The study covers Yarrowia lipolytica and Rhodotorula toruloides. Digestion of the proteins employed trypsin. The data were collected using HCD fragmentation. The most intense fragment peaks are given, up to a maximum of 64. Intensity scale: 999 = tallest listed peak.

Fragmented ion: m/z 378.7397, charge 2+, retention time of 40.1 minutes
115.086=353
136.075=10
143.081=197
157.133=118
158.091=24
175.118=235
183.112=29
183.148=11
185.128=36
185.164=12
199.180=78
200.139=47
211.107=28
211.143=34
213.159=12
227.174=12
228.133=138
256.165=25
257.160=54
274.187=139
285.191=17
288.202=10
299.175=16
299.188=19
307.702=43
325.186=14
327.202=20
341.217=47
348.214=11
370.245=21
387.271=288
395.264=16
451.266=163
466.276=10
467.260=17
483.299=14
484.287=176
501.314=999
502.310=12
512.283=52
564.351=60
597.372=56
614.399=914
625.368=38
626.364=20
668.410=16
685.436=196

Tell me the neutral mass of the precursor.
The expression (m/z − 1.00728) × 2 evaluates to 755.465 Da.

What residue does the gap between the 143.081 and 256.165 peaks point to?
The interval measures 113.084 and matches leucine or isoleucine (L/I), residue mass 113.084.

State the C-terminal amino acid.
Arginine (R).

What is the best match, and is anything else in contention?
AALNLVR (confidence 0.99)

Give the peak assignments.
- a2+, 115.086
- b2+, 143.081
- AL-CO internal, 157.133
- y1-NH3+, 158.091
- y1+, 175.118
- AL internal, 185.128
- LV-CO internal, 185.164
- LN-CO internal, 200.139
- LV internal, 213.159
- LN internal, 228.133
- b3+, 256.165
- y2-NH3+, 257.160
- y2+, 274.187
- y5-NH3++, 299.188
- y5++, 307.702
- NLV internal, 327.202
- LNL internal, 341.217
- y3-NH3+, 370.245
- y3+, 387.271
- y4-H2O+, 483.299
- y4-NH3+, 484.287
- y4+, 501.314
- b6-H2O+, 564.351
- y5-NH3+, 597.372
- y5+, 614.399
- y6-NH3+, 668.410
- y6+, 685.436

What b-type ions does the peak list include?
b2 and b3.

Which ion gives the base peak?
Peak at m/z 501.314, assigned y4+: the last 4 residues (NLVR), charge 1+.

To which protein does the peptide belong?
ATP-dependent 6-phosphofructokinase (RHTO0S_03e10418g, A0A061AT57, Rhodotorula toruloides), residues 195 to 201; the same sequence is also encoded elsewhere (other genes: 3).